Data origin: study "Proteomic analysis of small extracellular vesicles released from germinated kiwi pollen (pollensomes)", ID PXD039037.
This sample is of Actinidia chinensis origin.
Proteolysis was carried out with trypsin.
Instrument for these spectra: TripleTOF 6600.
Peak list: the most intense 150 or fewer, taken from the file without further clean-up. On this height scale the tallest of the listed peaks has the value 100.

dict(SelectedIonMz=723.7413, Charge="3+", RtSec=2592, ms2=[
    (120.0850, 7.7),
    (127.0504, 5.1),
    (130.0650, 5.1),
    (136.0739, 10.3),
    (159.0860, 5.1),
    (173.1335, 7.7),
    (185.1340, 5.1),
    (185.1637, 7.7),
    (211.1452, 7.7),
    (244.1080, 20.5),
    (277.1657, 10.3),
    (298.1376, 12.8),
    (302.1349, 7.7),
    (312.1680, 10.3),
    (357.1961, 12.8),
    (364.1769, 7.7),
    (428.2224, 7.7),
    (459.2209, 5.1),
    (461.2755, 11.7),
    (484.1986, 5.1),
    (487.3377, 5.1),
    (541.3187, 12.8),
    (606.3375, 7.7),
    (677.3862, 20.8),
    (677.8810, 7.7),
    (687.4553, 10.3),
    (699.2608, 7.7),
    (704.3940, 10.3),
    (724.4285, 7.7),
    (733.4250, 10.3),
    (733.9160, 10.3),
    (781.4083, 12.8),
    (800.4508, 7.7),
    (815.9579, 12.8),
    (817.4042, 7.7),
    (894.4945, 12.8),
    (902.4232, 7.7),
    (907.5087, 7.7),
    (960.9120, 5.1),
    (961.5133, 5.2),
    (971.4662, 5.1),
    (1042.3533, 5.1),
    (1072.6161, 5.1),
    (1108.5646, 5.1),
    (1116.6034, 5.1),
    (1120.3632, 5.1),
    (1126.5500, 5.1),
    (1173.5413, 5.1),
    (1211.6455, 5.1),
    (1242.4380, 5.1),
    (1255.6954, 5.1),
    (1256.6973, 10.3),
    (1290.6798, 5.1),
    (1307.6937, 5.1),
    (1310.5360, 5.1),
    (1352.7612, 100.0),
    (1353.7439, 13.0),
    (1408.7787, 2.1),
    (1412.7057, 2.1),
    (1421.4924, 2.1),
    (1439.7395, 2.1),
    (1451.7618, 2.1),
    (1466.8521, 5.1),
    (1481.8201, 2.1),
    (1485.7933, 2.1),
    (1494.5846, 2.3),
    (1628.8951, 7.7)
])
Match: WGIALYLPPAEEAAISALKR (99%)
Modified residues: none | Formula: C102H161N25O27 | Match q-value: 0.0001 | Precursor neutral mass: 2168.202 Da | Residues whose order the peaks leave open: W1-G2, P9-E11, E12-A14, I15-S16, A17-R20
Ions assigned:
| m/z | ion |
|---|---|
| 136.0739 | immonium Y |
| 244.1080 | b2+ |
| 357.1961 | b3+ |
| 428.2224 | b4+ |
| 461.2755 | int(IALY) |
| 487.3377 | y4+ |
| 541.3187 | b5+ |
| 687.4553 | y6+ |
| 733.4250 | y14++ |
| 1211.6455 | b11+ |
| 1255.6954 | y12+ |
| 1352.7612 | y13+ |
| 1628.8951 | y15+ |